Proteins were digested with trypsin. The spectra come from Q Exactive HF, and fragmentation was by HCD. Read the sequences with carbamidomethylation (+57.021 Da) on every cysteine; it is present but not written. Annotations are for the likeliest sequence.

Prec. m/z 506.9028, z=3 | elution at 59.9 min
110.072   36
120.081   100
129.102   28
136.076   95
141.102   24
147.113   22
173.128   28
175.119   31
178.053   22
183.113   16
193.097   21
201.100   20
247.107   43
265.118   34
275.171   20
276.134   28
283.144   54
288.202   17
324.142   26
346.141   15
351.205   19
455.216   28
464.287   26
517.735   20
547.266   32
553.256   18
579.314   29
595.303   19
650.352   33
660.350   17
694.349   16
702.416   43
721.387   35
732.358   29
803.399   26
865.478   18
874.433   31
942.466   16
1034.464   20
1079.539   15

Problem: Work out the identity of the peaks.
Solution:
y1: 175.119
y4: 595.303
y5: 732.358
y6: 803.399
y7: 874.433
y8: 1034.464
y8(2+): 517.735
y9(2+): 553.256
immonium H: 110.072
immonium F: 120.081

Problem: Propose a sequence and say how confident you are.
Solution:
1. LNDAACAAHCLFR | 99%